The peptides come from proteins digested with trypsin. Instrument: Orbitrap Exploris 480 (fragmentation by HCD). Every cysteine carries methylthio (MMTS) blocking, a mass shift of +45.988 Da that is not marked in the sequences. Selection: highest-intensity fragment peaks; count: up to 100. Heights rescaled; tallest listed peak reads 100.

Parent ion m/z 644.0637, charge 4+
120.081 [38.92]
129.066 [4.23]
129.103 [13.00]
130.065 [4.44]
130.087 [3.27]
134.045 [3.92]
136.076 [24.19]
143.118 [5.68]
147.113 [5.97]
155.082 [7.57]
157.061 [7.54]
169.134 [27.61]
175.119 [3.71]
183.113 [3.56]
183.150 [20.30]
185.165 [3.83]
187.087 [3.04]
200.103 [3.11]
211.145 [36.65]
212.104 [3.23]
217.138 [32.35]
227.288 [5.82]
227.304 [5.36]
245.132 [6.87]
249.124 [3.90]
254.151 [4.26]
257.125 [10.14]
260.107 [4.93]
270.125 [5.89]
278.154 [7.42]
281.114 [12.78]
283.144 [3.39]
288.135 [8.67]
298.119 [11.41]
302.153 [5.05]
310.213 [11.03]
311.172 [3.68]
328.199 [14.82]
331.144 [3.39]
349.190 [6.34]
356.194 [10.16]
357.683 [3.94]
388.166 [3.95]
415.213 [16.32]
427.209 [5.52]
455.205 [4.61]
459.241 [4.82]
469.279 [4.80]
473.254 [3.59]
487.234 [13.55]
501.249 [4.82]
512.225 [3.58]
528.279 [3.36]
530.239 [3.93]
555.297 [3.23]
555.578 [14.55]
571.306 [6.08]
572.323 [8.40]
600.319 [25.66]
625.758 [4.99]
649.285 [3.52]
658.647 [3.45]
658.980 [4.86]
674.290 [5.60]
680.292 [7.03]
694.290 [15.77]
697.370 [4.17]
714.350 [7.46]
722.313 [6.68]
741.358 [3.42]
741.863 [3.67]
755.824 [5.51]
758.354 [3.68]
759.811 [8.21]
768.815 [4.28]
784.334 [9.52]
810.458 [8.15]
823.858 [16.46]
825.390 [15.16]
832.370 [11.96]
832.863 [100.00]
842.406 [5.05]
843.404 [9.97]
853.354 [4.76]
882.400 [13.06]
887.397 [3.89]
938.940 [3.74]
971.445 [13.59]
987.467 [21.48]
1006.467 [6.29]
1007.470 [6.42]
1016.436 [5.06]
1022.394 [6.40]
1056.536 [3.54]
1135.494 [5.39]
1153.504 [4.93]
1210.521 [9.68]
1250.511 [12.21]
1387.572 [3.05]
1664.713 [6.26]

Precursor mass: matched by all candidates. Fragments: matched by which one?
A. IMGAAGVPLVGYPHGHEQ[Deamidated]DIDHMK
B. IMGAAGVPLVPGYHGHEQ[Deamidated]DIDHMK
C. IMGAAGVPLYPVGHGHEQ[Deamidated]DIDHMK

B (IMGAAGVPLVPGYHGHEQ[Deamidated]DIDHMK).

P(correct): 98%
Peak annotations:
  147.113 y1
  278.154 y2
  415.213 y3
  530.239 y4
  758.354 y6
  887.397 y7
  1016.436 y8
  1153.504 y9
  1210.521 y10
  674.290 y11(2+)
  755.824 y12(2+)
  784.334 y13(2+)
  1664.713 y14
  832.863 y14(2+)
  555.578 y14(3+)
  882.400 y15(2+)
  938.940 y16(2+)
  987.467 y17(2+)
  658.647 y17(3+)
  245.132 b2
  302.153 b3
  501.249 b6
  600.319 b7
  697.370 b8
  810.458 b9
  129.103 y1-18
  130.087 y1-17
  512.225 y4-18
  1135.494 y9-18
  823.858 y14-18(2+)
  217.138 a2
  473.254 a6
  572.323 a7
  129.066 internal-GA
  155.082 internal-PG
  183.150 internal-PL-28
  200.103 internal-GAA
  211.145 internal-PL
  254.151 internal-GVP
  257.125 internal-GAAG
  260.107 internal-MGA
  310.213 internal-VPL
  331.144 internal-MGAA
  455.205 internal-PGYH
  649.285 internal-PGYHGH
  136.076 imm(Y)
  658.980 y17(3+) M+1